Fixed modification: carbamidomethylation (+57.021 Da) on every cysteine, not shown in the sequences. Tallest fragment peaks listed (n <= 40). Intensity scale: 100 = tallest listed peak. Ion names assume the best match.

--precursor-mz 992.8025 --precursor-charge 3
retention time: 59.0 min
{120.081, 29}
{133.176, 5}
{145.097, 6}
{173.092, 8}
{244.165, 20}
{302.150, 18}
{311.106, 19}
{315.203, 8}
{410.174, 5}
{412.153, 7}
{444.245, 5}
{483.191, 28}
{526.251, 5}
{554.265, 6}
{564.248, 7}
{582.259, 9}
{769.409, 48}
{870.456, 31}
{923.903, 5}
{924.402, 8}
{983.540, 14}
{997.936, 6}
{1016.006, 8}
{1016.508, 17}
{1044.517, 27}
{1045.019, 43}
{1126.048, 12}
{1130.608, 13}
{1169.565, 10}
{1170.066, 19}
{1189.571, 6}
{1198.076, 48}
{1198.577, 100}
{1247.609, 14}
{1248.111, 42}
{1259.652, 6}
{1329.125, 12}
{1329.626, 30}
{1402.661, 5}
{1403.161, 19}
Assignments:
mz,ion
244.165,y2
315.203,y3
444.245,y4
769.409,y7
870.456,y8
983.540,y9
1130.608,y10
1259.652,y11
1016.006,y17^2+
1044.517,y18^2+
1126.048,y19^2+
1169.565,y20^2+
1198.076,y21^2+
1247.609,y22^2+
1329.125,y23^2+
1402.661,y24^2+
173.092,b2
483.191,b4
582.259,b5
923.903,b16^2+
1189.571,y21-NH3^2+
302.150,b3-H2O
564.248,b5-H2O
145.097,a2
554.265,a5
311.106,int(FM[+31.9898])
410.174,int(FM[+31.9898]V)
412.153,int(TFM[+31.9898])
526.251,int(PVEEA)
120.081,immonium F
924.402,b16^2+ 13C
1016.508,y17^2+ 13C
1045.019,y18^2+ 13C
1170.066,y20^2+ 13C
1198.577,y21^2+ 13C
1248.111,y22^2+ 13C
1329.626,y23^2+ 13C
Possible sequences: {"ATFM[+31.9898]VGSYGPRPEEYEFLTPVEEAPK": 0.90}
Theoretical neutral mass: 2975.3899 Da | Share of listed intensity explained: 96% | Cleavages seen: 16 of 25 | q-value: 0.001 | Protein match: Rho GDP-dissociation inhibitor 2 (ARHGDIB, P52566) | Position in protein: 139-164 | Precursor neutral mass: 2975.386 Da

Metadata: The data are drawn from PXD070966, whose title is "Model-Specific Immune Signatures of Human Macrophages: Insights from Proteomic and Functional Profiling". organism=Homo sapiens. The protease here was trypsin. The peptide ions were fragmented by HCD; the mass spectrometer was Orbitrap Exploris 480.